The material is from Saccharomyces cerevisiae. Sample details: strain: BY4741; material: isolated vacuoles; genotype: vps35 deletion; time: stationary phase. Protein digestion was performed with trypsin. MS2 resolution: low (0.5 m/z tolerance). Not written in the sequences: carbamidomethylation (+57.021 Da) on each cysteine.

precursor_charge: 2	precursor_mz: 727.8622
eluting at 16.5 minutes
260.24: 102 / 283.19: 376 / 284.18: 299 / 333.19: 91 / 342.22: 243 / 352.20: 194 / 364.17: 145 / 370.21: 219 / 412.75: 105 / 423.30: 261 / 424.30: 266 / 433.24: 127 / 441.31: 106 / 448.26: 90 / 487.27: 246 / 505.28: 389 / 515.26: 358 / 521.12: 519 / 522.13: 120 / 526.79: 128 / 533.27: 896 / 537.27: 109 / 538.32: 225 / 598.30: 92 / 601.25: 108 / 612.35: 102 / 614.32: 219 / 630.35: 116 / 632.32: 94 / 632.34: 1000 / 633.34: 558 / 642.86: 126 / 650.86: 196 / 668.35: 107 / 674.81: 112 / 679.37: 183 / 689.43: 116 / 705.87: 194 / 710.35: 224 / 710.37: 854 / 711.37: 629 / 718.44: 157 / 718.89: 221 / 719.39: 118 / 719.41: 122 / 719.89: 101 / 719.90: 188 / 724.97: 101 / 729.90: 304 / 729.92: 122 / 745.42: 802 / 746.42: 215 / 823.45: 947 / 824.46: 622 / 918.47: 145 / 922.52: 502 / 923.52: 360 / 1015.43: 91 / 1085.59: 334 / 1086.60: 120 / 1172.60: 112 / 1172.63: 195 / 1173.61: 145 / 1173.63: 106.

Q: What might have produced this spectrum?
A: PGQSYVLGDDYLK - firm

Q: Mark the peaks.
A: b(6) at 632.34 | y(7) at 823.45 | b(5) at 533.27 | y(6) at 710.37 | b(7) at 745.42 | y(7)+i at 824.46 | y(8) at 922.52 | a(5) at 505.28 | b(3) at 283.19 | y(8)+i at 923.52 | b(5)-H2O at 515.26 | y(9) at 1085.59 | y(3) at 423.30 | a(4) at 342.22 | y(4) at 538.32 | precursor-H2O(2+) at 718.89 | b(4) at 370.21 | b(6)-H2O at 614.32 | b(7)+i at 746.42 | y(11)(2+) at 650.86 | y(10) at 1172.63 | b(4)-H2O at 352.20 | y(12)(2+) at 679.37 | y(10)+i at 1173.61 | y(9)+i at 1086.60 | y(2) at 260.24 | b(10)-NH3 at 1015.43

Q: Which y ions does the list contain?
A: y2, y3, y4, y6, y7, y8, y9, y10, y11 and y12.

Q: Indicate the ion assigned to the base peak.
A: The identity of the m/z 632.34 peak is b(6): the first 6 residues (PGQSYV), charge 1+.